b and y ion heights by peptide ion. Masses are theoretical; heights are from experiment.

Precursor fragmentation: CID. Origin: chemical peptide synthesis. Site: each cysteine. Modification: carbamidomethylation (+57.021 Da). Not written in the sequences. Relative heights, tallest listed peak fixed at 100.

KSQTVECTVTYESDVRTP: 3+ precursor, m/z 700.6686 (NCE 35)
217.1183, 5 <y2> / 344.1928, 1 <b3> / 373.2194, 10 <y3> / 445.2405, 1 <b4> / 467.7186, 2 <b8(2+)> / 472.2878, 10 <y4> /
483.7300, 2 <y8(2+)> / 517.2527, 4 <b9(2+)> / 534.2538, 4 <y9(2+)> / 544.3090, 5 <b5> / 567.7766, 5 <b10(2+)> / 583.7880, 2 <y10(2+)> /
587.3148, 10 <y5> / 634.3119, 4 <y11(2+)> / 649.3083, 5 <b11(2+)> / 673.3515, 7 <b6> / 674.3468, 20 <y6> / 713.8296, 9 <b12(2+)> /
757.3456, 6 <b13(2+)> / 778.8485, 2 <y13(2+)> / 803.3893, 10 <y7> / 814.8591, 17 <b14(2+)> / 828.3827, 1 <y14(2+)> / 833.3822, 2 <b7> /
864.3932, 15 <b15(2+)> / 878.9066, 3 <y15(2+)> / 934.4299, 3 <b8> / 942.4438, 100 <b16(2+)> / 966.4527, 4 <y8> / 986.4518, 2 <y17(2+)> /
992.9677, 76 <b17(2+)> / 1033.4983, 7 <b9> / 1067.5004, 5 <y9> / 1134.5459, 4 <b10>

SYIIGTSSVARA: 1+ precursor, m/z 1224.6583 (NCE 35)
364.1867, 2 <b3> / 416.2616, 3 <y4> / 477.2708, 4 <b4> / 503.2936, 6 <y5> / 534.2922, 3 <b5> / 590.3256, 6 <y6> /
635.3399, 3 <b6> / 691.3734, 3 <y7> / 722.3719, 2 <b7> / 748.3948, 10 <y8> / 809.4039, 3 <b8> / 861.4789, 7 <y9> /
908.4724, 3 <b9> / 974.5629, 7 <y10> / 979.5095, 6 <b10> / 1135.6106, 100 <b11> / 1137.6262, 7 <y11>

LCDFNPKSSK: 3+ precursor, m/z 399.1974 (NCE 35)
147.1128, 9 <y1> / 225.1396, 1 <y4(2+)> / 234.1448, 15 <y2> / 273.6659, 2 <y5(2+)> / 274.1220, 15 <b2> / 321.1768, 56 <y3> /
330.6874, 58 <y6(2+)> / 389.1489, 27 <b3> / 404.2216, 4 <y7(2+)> / 438.2076, 15 <b7(2+)> / 449.2718, 3 <y4> / 461.7351, 21 <y8(2+)> /
481.7237, 6 <b8(2+)> / 525.2397, 11 <b9(2+)> / 536.2173, 33 <b4> / 541.7504, 100 <y9(2+)> / 546.3246, 4 <y5> / 650.2603, 10 <b5> /
660.3675, 13 <y6>

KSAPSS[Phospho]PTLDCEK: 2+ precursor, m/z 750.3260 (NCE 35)
216.1343, 1 <b2> / 276.1554, 2 <y2> / 287.1714, 9 <b3> / 384.2242, 1 <b4> / 436.1860, 39 <y3> / 471.2562, 1 <b5> /
532.7366, 6 <b10(2+)> / 551.2130, 33 <y4> / 558.7176, 4 <y9(2+)> / 607.2440, 30 <y10(2+)> / 638.2545, 5 <b6> / 642.7625, 22 <y11(2+)> /
664.2971, 12 <y5> / 677.2733, 10 <b12(2+)> / 686.2785, 45 <y12(2+)> / 735.3073, 4 <b7> / 765.3447, 2 <y6> / 836.3550, 1 <b8> /
862.3975, 100 <y7> / 949.4390, 14 <b9> / 1029.3959, 3 <y8> / 1064.4659, 28 <b10> / 1116.4279, 9 <y9> / 1213.4806, 41 <y10> /
1224.4966, 3 <b11> / 1284.5177, 9 <y11> / 1353.5392, 10 <b12> / 1371.5498, 10 <y12>

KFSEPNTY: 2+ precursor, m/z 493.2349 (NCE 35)
182.0812, 40 <y1> / 276.1707, 13 <b2> / 283.1288, 20 <y2> / 363.2027, 7 <b3> / 402.6980, 47 <b7(2+)> / 703.3409, 27 <b6> /
804.3887, 100 <b7>

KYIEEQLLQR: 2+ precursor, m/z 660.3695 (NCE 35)
292.1656, 12 <b2> / 303.1775, 13 <y2> / 405.2496, 13 <b3> / 416.2616, 25 <y3> / 458.2484, 1 <y7(2+)> / 514.7904, 2 <y8(2+)> /
529.3456, 27 <y4> / 534.2922, 9 <b4> / 596.3220, 9 <y9(2+)> / 786.4468, 55 <y6> / 791.3934, 5 <b6> / 904.4775, 12 <b7> /
915.4894, 86 <y7> / 1017.5615, 13 <b8> / 1028.5735, 100 <y8> / 1145.6201, 10 <b9> / 1191.6368, 80 <y9>

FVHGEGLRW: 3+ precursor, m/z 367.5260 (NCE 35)
192.6051, 2 <b3(2+)> / 205.0972, 9 <y1> / 221.1159, 2 <b4(2+)> / 237.6448, 8 <y3(2+)> / 247.1441, 3 <b2> / 266.1555, 8 <y4(2+)> /
285.6372, 17 <b5(2+)> / 314.1479, 3 <b6(2+)> / 359.1876, 6 <y6(2+)> / 361.1983, 25 <y2> / 384.2030, 8 <b3> / 427.7170, 32 <y7(2+)> /
441.2245, 2 <b4> / 448.7405, 23 <b8(2+)> / 474.2823, 7 <y3> / 477.2512, 100 <y8(2+)> / 531.3038, 28 <y4> / 570.2671, 4 <b5> /
627.2885, 2 <b6> / 717.3679, 6 <y6>

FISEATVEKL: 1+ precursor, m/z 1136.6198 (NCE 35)
348.1918, 8 <b3> / 389.2395, 10 <y3> / 477.2344, 26 <b4> / 488.3079, 77 <y4> / 548.2715, 26 <b5> / 589.3555, 41 <y5> /
649.3192, 41 <b6> / 660.3926, 67 <y6> / 748.3876, 62 <b7> / 789.4352, 36 <y7> / 876.4673, 100 <y8> / 877.4302, 79 <b8> /
989.5513, 5 <y9> / 1005.5251, 69 <b9>

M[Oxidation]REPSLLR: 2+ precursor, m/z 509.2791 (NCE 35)
175.1190, 39 <y1> / 288.2030, 6 <y2> / 293.1896, 2 <y5(2+)> / 304.1438, 8 <b2> / 365.6812, 3 <b6(2+)> / 401.2871, 6 <y3> /
422.2233, 9 <b7(2+)> / 433.1864, 43 <b3> / 435.7614, 20 <y7(2+)> / 488.3191, 11 <y4> / 585.3719, 100 <y5> / 617.2712, 5 <b5> /
714.4145, 38 <y6> / 730.3552, 23 <b6> / 843.4393, 47 <b7> / 870.5156, 2 <y7>

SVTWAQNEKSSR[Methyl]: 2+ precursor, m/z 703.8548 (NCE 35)
276.1666, 6 <y2> / 288.1554, 10 <b3> / 363.1987, 9 <y3> / 367.6932, 2 <y6(2+)> / 431.7225, 2 <y7(2+)> / 467.2411, 13 <y8(2+)> /
474.2347, 2 <b4> / 491.2936, 18 <y4> / 522.7591, 1 <b9(2+)> / 545.2719, 4 <b5> / 560.2807, 34 <y9(2+)> / 609.7911, 4 <b11(2+)> /
610.8046, 100 <y10(2+)> / 620.3362, 9 <y5> / 660.3387, 23 <y11(2+)> / 673.3304, 8 <b6> / 734.3792, 23 <y6> / 862.4377, 32 <y7> /
916.4159, 16 <b8> / 933.4749, 53 <y8> / 1044.5109, 2 <b9> / 1119.5542, 8 <y9> / 1131.5430, 2 <b10> / 1218.5750, 1 <b11> /
1220.6018, 7 <y10>

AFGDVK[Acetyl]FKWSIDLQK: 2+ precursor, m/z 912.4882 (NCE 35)
275.1714, 5 <y2> / 276.1343, 3 <b3> / 388.2554, 30 <y3> / 391.1612, 8 <b4> / 445.2425, 4 <y7(2+)> / 468.2529, 5 <b8(2+)> /
490.2296, 10 <b5> / 503.2824, 27 <y4> / 509.2900, 2 <y8(2+)> / 561.2925, 4 <b9(2+)> / 582.8242, 3 <y9(2+)> / 604.8086, 2 <b10(2+)> /
616.3665, 11 <y5> / 660.3351, 20 <b6> / 661.3506, 4 <b11(2+)> / 667.8770, 21 <y10(2+)> / 703.3985, 52 <y6> / 717.4112, 92 <y11(2+)> /
718.8641, 15 <b12(2+)> / 775.4061, 19 <b13(2+)> / 803.4354, 38 <y13(2+)> / 807.4036, 25 <b7> / 839.4354, 12 <b14(2+)> / 876.9696, 17 <y14(2+)> /
889.4778, 100 <y7> / 935.4985, 17 <b8> / 1017.5728, 57 <y8> / 1121.5779, 46 <b9> / 1164.6411, 83 <y9> / 1208.6099, 14 <b10> /
1321.6940, 29 <b11> / 1334.7467, 50 <y10> / 1433.8151, 7 <y11> / 1436.7208, 82 <b12> / 1548.8420, 5 <y12> / 1549.8049, 33 <b13> /
1605.8635, 5 <y13> / 1677.8635, 12 <b14>

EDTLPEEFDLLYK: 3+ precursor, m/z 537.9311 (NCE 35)
245.0768, 9 <b2> / 268.6758, 5 <y4(2+)> / 310.1761, 68 <y2> / 326.1892, 14 <y5(2+)> / 399.7234, 77 <y6(2+)> / 423.2602, 64 <y3> /
459.2086, 27 <b4> / 464.2448, 27 <y7(2+)> / 528.7661, 100 <y8(2+)> / 577.2924, 95 <y9(2+)> / 633.8345, 23 <y10(2+)> / 651.3712, 86 <y5> /
684.3583, 9 <y11(2+)> / 685.3039, 14 <b6> / 741.8718, 5 <y12(2+)> / 798.4396, 82 <y6> / 814.3465, 32 <b7> / 927.4822, 36 <y7>

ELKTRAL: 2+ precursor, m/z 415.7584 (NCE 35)
132.1019, 8 <y1> / 203.1390, 3 <y2> / 243.1339, 7 <b2> / 294.6950, 23 <y5(2+)> / 314.6925, 6 <b5(2+)> / 350.2110, 32 <b6(2+)> /
351.2371, 100 <y6(2+)> / 359.2401, 28 <y3> / 371.2289, 7 <b3> / 460.2878, 30 <y4> / 472.2766, 2 <b4> / 588.3828, 19 <y5> /
628.3777, 1 <b5> / 699.4148, 24 <b6> / 701.4669, 3 <y6>